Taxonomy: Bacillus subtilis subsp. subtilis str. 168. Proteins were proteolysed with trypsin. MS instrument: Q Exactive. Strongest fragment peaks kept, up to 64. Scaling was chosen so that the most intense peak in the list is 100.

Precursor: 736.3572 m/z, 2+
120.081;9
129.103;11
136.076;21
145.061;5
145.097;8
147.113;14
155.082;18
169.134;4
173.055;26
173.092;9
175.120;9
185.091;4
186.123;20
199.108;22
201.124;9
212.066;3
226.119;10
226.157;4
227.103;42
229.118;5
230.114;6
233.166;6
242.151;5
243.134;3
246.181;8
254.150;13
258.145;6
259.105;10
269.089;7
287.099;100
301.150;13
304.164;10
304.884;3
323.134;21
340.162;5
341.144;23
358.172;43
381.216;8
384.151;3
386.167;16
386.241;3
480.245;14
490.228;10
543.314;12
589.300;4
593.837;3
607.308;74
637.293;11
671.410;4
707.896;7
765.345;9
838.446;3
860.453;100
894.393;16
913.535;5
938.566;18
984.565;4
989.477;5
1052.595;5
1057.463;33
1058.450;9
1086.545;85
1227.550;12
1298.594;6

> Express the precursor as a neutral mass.
1470.700 Da. Working: subtract the proton mass 1.00728 from the m/z, then multiply by 2.

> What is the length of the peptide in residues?
The peptide has 14 residues.

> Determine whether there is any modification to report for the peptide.
No.

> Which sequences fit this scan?
#1 GDNVPEPGVPESFK - 99%

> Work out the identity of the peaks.
147.11 = y1 +K, 381.22 = y3 +SF, 607.31 = y5 +PE, 860.45 = y8 +PGV, 1086.55 = y10 +PE, 173.06 = b2 +GD, 287.10 = b3 +N, 386.17 = b4 +V, 129.10 = y1-18, 589.30 = y5-18, 269.09 = b3-18, 145.06 = a2, 259.11 = a3, 358.17 = a4, 155.08 = internal-PG, 199.11 = internal-PE-28, 227.10 = internal-PE, 254.15 = internal-PGV, 480.25 = internal-PEPGV, 120.08 = F immonium

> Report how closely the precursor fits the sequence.
Calc. m/z 736.3568, error +0.5 ppm.

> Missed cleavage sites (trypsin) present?
No.

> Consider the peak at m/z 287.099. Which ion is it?
The ion b3 accounts for m/z 287.099: the first 3 residues (GDN), charge 1+.